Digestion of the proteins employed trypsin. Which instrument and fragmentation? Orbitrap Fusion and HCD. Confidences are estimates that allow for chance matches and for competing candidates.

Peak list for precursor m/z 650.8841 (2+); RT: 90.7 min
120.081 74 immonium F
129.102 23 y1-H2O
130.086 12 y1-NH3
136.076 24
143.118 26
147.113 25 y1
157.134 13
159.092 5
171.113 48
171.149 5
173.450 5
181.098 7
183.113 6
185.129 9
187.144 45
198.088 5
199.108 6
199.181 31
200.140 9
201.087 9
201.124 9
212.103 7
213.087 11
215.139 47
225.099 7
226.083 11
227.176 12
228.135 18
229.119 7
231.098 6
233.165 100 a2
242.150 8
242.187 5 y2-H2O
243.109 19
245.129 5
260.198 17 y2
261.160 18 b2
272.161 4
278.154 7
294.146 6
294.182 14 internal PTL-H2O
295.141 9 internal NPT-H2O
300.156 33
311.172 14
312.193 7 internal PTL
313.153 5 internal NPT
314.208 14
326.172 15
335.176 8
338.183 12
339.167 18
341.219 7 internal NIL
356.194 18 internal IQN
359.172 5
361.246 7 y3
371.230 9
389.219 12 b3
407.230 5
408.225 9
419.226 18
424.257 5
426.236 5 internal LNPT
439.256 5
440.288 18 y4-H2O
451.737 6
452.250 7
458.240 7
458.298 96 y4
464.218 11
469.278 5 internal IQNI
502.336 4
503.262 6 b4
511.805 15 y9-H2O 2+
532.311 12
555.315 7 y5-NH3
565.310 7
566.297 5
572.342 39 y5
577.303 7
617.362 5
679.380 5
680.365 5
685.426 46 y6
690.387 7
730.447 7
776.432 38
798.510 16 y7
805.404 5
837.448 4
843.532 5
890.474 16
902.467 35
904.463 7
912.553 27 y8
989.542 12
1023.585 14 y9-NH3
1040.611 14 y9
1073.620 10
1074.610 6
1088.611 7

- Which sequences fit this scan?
  FIQNILNPTLK
Probability correct: 99%
Could also be: n/a
Likely also present: TLVVNPFIGGSAK, charge 2, m/z 651.88; its peaks: 215.139 [b2]; 314.208 [b3]; 419.226 [y5]; 532.311 [y6]; 679.380 [y7]; 776.432 [y8]; 890.474 [y9]; 989.542 [y10]; 1088.611 [y11]